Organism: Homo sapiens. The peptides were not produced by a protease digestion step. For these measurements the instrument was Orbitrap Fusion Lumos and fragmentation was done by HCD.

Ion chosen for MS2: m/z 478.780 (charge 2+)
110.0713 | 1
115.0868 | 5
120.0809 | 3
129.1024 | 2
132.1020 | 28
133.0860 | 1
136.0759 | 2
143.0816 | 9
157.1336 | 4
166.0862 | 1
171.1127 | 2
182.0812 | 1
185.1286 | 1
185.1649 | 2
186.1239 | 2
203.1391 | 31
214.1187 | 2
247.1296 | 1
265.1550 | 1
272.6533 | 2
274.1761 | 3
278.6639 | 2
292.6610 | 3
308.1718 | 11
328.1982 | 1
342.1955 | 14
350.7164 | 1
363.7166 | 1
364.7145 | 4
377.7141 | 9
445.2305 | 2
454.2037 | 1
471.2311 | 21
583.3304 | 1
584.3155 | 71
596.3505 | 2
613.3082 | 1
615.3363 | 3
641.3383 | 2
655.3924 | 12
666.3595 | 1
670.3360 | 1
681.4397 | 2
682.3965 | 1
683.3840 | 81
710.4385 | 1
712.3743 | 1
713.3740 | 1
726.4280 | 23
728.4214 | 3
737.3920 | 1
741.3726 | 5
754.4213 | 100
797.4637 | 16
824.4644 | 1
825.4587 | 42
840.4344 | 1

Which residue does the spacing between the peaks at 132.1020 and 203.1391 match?
It works out to 71.0371, which fits alanine (A) (residue mass 71.0371).

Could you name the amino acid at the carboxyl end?
Residue: leucine or isoleucine (L/I).

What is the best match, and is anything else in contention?
RQADIVAAL
Confidence: 99%
Other candidates: none found

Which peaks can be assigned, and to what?
b7 at 754.4213 | b6 at 683.3840 | b5 at 584.3155 | b8 at 825.4587 | y2 at 203.1391 | y1 at 132.1020 | a7 at 726.4280 | b4 at 471.2311 | a8 at 797.4637 | b6^2+ at 342.1955 | a6 at 655.3924 | b7^2+ at 377.7141 | int. AA at 143.0816 | int. AA-CO at 115.0868 | y3 at 274.1761 | b5^2+ at 292.6610 | int. VA at 171.1127 | b7-NH3 at 737.3920 | b6-NH3 at 666.3595 | b4-NH3 at 454.2037 | y2-H2O at 185.1286